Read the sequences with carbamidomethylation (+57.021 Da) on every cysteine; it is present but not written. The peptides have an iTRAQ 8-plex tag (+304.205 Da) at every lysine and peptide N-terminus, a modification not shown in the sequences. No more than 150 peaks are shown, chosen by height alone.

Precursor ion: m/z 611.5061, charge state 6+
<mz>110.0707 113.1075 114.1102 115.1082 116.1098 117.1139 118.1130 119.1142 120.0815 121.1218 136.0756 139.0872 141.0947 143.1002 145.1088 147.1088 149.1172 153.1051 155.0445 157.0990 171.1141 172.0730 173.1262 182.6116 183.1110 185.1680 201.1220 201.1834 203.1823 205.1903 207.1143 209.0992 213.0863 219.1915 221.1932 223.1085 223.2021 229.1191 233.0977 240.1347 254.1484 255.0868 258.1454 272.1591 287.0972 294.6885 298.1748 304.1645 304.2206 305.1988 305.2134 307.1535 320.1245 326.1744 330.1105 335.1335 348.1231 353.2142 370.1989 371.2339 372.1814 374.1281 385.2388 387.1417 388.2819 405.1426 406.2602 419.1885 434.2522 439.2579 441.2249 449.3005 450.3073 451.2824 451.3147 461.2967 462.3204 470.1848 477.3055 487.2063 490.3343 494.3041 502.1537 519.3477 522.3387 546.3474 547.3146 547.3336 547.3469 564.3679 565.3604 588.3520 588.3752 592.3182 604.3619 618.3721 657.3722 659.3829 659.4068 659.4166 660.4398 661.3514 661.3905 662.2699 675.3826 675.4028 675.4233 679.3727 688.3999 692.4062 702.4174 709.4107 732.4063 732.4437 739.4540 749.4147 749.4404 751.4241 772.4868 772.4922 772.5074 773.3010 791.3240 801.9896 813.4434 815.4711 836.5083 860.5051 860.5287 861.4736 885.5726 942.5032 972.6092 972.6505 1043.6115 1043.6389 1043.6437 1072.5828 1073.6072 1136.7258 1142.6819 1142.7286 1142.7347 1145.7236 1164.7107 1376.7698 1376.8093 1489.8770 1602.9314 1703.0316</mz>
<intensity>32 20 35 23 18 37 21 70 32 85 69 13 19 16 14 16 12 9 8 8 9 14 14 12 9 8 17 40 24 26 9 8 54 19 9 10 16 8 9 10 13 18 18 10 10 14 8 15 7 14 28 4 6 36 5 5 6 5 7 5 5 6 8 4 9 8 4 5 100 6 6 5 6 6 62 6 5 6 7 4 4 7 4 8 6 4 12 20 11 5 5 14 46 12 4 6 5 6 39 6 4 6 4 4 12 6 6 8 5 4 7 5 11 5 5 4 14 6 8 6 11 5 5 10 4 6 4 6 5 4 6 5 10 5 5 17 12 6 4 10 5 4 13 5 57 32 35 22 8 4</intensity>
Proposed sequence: ELQGKPDLIVGNYSDGNIVASLLAHK (secure)
Elemental formula: C143[13C]21H271N42[15N]3O48; Error: -22.7 ppm; Intensity explained: 50%; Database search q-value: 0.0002; Observed mass: 3662.993 Da
Fragment ions: 110.0707 -> immonium H | 113.1075 -> reporter | 114.1102 -> reporter | 115.1082 -> reporter | 116.1098 -> reporter | 117.1139 -> reporter | 118.1130 -> reporter | 119.1142 -> reporter | 121.1218 -> reporter | 136.0756 -> immonium Y | 240.1347 -> internal-VAS-18 | 254.1484 -> internal-ASL-18 | 258.1454 -> internal-VAS | 272.1591 -> internal-ASL | 287.0972 -> internal-DGN | 294.6885 -> y2(2+) | 305.2134 -> tag ion | 326.1744 -> internal-PDL | 335.1335 -> internal-GNY | 374.1281 -> internal-SDGN | 385.2388 -> internal-ASLL | 406.2602 -> a1 | 434.2522 -> b1 | 439.2579 -> internal-PDLI | 451.3147 -> y1 | 519.3477 -> a2 | 522.3387 -> y7(2+) | 547.3336 -> b2 | 588.3752 -> y2 | 657.3722 -> b3-18 | 659.4166 -> y3 | 675.4028 -> b3 | 732.4063 -> b4 | 772.4922 -> y4 | 801.9896 -> b9(2+) | 885.5726 -> y5 | 972.6092 -> y6 | 1043.6437 -> y7 | 1136.7258 -> a5 | 1142.7347 -> y8 | 1164.7107 -> b5 | 1376.8093 -> b7 | 1489.8770 -> b8 | 1602.9314 -> b9

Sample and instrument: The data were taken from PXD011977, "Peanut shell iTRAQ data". Sample origin: Arachis hypogaea. The sample: run type: fraction series; material: shell; extract: high-pH reversed-phase peptide fraction; itraq channels: mixed treatment conditions. Protease: trypsin. Instrument: TripleTOF 5600.